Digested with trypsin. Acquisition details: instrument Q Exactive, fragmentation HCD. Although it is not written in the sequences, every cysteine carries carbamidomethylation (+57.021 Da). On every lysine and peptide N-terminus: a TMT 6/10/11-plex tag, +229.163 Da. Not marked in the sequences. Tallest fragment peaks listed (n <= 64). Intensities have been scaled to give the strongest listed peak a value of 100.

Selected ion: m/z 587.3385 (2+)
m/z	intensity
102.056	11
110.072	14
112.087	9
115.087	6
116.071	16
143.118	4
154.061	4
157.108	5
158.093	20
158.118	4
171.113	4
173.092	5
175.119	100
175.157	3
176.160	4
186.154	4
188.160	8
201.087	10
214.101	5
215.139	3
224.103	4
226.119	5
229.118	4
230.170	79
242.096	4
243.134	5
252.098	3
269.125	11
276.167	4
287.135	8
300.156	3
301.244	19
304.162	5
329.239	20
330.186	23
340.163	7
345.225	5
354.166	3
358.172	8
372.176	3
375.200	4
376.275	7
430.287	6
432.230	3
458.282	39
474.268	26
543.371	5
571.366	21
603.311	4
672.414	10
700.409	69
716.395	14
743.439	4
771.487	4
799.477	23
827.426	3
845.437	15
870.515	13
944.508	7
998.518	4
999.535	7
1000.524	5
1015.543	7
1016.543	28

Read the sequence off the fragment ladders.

Charge 2+ and m/z 587.3385 put the neutral mass of the precursor at 1172.662 Da.

y ions in order from the C-terminus, measured from water plus a proton (19.018):
y1 175.119: +156.101 = R
y2 304.162: +129.043 = E
y3 375.200: +71.038 = A
y4 474.268: +99.068 = V
y5 603.311: +129.043 = E
y6 716.395: +113.084 = L/I
y7 845.437: +129.042 = E
Beyond the last y ion, up to the whole peptide (MH+): 328.23 = V with the terminal +229.16

b ladder as read from the N-terminus, with a proton (1.007) as the base:
b1 329.239: +328.232 = V with the terminal +229.16
b2 458.282: +129.043 = E
b3 571.366: +113.084 = L/I
b4 700.409: +129.043 = E
b5 799.477: +99.068 = V
b6 870.515: +71.038 = A
Delta mass, final b ion to full peptide (MH+ minus water): 285.14 = a mass that would fit E + R, or V + W

Match: VELEVAER, calculated mass 1172.660 Da. Telling L from I takes more than these masses.

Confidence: near certain
What each peak is:
102.06: immonium E
112.09: immonium R-NH3
143.12: VA-CO internal
157.11: y1-H2O
158.09: y1-NH3
171.11: VA internal
173.09: AE-CO internal
175.12: y1
201.09: AE internal
215.14: EL-CO internal
229.12: EV internal
230.17: tag ion
243.13: EL internal
287.14: y2-NH3
300.16: EVA internal
301.24: a1
304.16: y2
329.24: b1
354.17: ELE-H2O internal
358.17: y3-NH3
372.18: ELE internal
375.20: y3
430.29: a2
458.28: b2
474.27: y4
543.37: a3
571.37: b3
603.31: y5
672.41: a4
700.41: b4
716.40: y6
771.49: a5
799.48: b5
827.43: y7-H2O
845.44: y7
870.52: b6